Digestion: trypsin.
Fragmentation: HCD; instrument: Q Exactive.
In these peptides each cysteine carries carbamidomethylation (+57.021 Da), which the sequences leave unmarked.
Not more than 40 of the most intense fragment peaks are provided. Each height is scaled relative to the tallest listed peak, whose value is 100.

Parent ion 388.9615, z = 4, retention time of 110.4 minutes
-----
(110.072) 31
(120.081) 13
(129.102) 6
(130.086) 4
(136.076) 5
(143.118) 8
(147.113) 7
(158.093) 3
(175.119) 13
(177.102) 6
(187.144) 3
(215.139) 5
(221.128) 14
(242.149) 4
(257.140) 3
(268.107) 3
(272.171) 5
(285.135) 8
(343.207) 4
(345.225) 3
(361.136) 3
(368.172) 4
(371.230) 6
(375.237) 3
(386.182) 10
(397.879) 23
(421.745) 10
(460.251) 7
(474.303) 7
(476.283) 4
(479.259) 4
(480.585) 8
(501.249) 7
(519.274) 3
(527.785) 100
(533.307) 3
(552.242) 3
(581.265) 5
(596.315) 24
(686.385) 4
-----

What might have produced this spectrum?
  ITFHPDRPDVLSR - 99%

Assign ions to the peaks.
immonium H: 110.072
immonium F: 120.081
y(1)-NH3: 158.093
y(1): 175.119
a(2): 187.144
b(2): 215.139
internal-FH-CO: 257.140
internal-FH: 285.135
internal-TFH-H2O: 368.172
y(3): 375.237
internal-TFH: 386.182
y(10) 3+: 397.879
y(7) 2+: 421.745
y(4): 474.303
y(8) 2+: 479.259
y(12) 3+: 480.585
y(9)-NH3 2+: 519.274
y(9) 2+: 527.785
internal-PDRPD: 581.265
b(5): 596.315
y(6): 686.385